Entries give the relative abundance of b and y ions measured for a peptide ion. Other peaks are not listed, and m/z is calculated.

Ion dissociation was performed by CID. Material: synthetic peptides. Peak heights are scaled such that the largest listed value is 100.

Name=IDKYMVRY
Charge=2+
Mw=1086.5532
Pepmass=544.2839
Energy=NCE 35
MZ, Height [%], ion
182.081, 2, y1
229.118, 4, b2
338.182, 9, y2
357.213, 7, b3
430.228, 87, y6(2+)
437.251, 15, y3
453.747, 34, b7(2+)
487.742, 41, y7(2+)
520.277, 20, b4
568.291, 58, y4
651.317, 5, b5
731.354, 100, y5
750.385, 5, b6
859.449, 12, y6
906.487, 2, b7
974.476, 5, y7

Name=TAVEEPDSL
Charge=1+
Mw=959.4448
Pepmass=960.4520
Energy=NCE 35
MZ, Height [%], ion
401.203, 3, b4
431.214, 100, y4
530.246, 36, b5
560.256, 14, y5
627.298, 2, b6
689.299, 15, y6
742.325, 7, b7
788.367, 15, y7
829.357, 40, b8

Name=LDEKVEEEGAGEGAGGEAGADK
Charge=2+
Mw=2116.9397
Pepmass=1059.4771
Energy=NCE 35
MZ, Height [%], ion
358.161, 2, b3
390.198, 6, y4
461.235, 11, y5
486.256, 5, b4
579.270, 2, b11(2+)
585.324, 11, b5
590.278, 2, y6
643.791, 2, b12(2+)
647.299, 5, y7
704.321, 21, y8
714.367, 9, b6
775.358, 7, y9
832.380, 29, y10
843.409, 14, b7
864.882, 1, b18(2+)
880.900, 10, y19(2+)
928.911, 6, b20(2+)
945.422, 100, y20(2+)
961.422, 8, y11
972.452, 19, b8
986.424, 13, b21(2+)
1002.935, 5, y21(2+)
1018.444, 44, y12
1029.474, 5, b9
1089.481, 11, y13
1100.511, 17, b10
1146.502, 42, y14
1157.532, 4, b11
1275.545, 24, y15
1286.575, 20, b12
1343.596, 4, b13
1404.587, 22, y16
1414.633, 9, b14
1471.655, 3, b15
1528.676, 2, b16
1533.630, 23, y17
1632.698, 10, y18
1657.719, 8, b17
1728.756, 4, b18
1785.777, 3, b19
1856.814, 1, b20
1971.841, 3, b21

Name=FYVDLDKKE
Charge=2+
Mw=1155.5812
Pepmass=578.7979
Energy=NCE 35
MZ, Height [%], ion
276.155, 15, y2
311.139, 63, b2
316.684, 1, y5(2+)
374.198, 1, y6(2+)
404.250, 50, y3
410.207, 13, b3
423.732, 25, y7(2+)
441.224, 2, b7(2+)
505.271, 38, b8(2+)
519.277, 14, y4
525.234, 18, b4
632.361, 27, y5
638.318, 10, b5
747.388, 57, y6
753.345, 26, b6
846.457, 100, y7
881.440, 5, b7
1009.535, 15, b8

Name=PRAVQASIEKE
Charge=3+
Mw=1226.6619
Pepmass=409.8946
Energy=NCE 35
MZ, Height [%], ion
148.060, 7, y1
212.637, 9, b4(2+)
254.161, 19, b2
259.645, 11, y4(2+)
276.155, 9, y2
276.666, 100, b5(2+)
303.161, 57, y5(2+)
312.185, 37, b6(2+)
325.198, 5, b3
338.679, 17, y6(2+)
355.701, 49, b7(2+)
402.709, 4, y7(2+)
405.198, 1, y3
424.267, 26, b4
476.764, 9, b9(2+)
518.282, 63, y4
540.812, 23, b10(2+)
552.325, 27, b5
565.812, 2, y10(2+)
605.314, 69, y5
623.362, 26, b6
676.351, 62, y6
710.394, 7, b7
952.521, 4, b9

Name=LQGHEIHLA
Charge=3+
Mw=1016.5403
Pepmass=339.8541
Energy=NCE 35
MZ, Height [%], ion
203.139, 10, y2
218.619, 7, b4(2+)
242.150, 15, b2
283.140, 12, b5(2+)
291.666, 3, y5(2+)
360.195, 6, y6(2+)
388.706, 100, y7(2+)
408.212, 61, b7(2+)
436.230, 7, b4
452.735, 72, y8(2+)
453.282, 40, y4
464.754, 12, b8(2+)
565.273, 3, b5
582.325, 8, y5